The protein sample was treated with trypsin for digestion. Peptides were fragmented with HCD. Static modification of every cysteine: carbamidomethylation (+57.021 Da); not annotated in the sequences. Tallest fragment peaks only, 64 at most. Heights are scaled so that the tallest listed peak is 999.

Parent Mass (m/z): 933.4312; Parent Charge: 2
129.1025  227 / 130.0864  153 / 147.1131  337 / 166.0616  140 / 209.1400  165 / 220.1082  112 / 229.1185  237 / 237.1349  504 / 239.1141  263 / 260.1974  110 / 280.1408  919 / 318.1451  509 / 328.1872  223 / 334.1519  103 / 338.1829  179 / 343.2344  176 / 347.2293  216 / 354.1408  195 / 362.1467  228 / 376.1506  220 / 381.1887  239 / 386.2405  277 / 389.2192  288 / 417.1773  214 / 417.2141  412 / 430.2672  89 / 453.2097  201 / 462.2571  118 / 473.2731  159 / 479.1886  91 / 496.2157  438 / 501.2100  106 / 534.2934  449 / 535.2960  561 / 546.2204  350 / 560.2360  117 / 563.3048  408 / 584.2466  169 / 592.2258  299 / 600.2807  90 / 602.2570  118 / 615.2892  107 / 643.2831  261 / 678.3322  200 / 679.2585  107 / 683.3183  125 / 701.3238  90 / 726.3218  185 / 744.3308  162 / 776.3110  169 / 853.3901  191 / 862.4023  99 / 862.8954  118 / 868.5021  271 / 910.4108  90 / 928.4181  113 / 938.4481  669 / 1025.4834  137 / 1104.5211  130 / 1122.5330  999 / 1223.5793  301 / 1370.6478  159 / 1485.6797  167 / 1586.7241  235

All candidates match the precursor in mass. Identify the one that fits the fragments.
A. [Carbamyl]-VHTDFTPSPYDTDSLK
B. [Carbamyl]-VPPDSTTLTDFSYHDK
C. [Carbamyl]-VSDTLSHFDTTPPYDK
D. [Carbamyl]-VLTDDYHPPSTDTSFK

A, peptide [Carbamyl]-VHTDFTPSPYDTDSLK. Ion matches (b and y): 19 for A, 2 for B, 2 for C and 2 for D.

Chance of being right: 0.99
Labelled peaks: y1-H2O (129.1025), y1-NH3 (130.0864), y1 (147.1131), internal HT (239.1141), y2 (260.1974), b2 (280.1408), y3 (347.2293), internal HTD (354.1408), internal PYD (376.1506), b3 (381.1887), y4 (462.2571), b4 (496.2157), internal HTDF (501.2100), internal PSPYD (560.2360), y5 (563.3048), internal PYDTD (592.2258), a5 (615.2892), b5 (643.2831), y6 (678.3322), internal PYDTDS (679.2585), b6-H2O (726.3218), b6 (744.3308), y15-H2O^2+ (853.3901), y15^2+ (862.4023), b8-H2O (910.4108), b8 (928.4181), y8 (938.4481), y10-H2O (1104.5211), y10 (1122.5330), y11 (1223.5793), y12 (1370.6478), y13 (1485.6797), y14 (1586.7241)